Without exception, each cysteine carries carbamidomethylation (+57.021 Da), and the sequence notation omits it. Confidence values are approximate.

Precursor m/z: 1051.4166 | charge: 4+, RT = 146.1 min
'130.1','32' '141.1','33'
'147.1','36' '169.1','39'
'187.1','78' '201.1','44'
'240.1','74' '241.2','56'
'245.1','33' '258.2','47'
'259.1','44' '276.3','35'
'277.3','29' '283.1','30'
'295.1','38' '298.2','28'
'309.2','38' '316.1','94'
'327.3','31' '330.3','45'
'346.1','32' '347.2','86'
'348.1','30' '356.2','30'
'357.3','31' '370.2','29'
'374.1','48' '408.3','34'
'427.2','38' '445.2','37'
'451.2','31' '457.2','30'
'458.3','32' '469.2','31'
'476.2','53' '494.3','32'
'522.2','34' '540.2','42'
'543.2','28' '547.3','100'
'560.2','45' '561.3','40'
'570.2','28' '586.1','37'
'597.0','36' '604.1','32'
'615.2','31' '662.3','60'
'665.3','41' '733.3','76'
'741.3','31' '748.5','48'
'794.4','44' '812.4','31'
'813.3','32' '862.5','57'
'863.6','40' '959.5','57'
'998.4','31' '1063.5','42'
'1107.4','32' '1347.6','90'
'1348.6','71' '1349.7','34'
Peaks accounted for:
- 147.1: y1 +K
- 276.3: y2 +E
- 347.2: y3 +A
- 476.2: y4 +E
- 547.3: y5 +A
- 662.3: y6 +D
- 733.3: y7 +A
- 862.5: y8 +E
- 187.1: b2 +AD
- 316.1: b3 +E
- 665.3: b6 +FDS
- 812.4: b7 +F
- 570.2: b11++
- 169.1: b2-H2O
- 298.2: b3-H2O
- 445.2: b4-H2O
- 560.2: b5-H2O
- 863.6: y8 13C
Putative IDs:
#1 ADEFDSFPAASAAAAEEEEDDDVDLFGS[Phospho]DDEEADAEAEK	65%
#2 ADEFDSFPAAS[Phospho]AAAAEEEEDDDVDLFGSDDEEADAEAEK	25%
Protein's organism: Saccharomyces cerevisiae

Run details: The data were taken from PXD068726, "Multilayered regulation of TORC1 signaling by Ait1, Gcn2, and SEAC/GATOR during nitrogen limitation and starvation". Source species: Saccharomyces cerevisiae. Protease used: trypsin. Acquisition was done on Orbitrap Fusion Lumos. Fragment masses are of low resolution, good to about 0.5 m/z.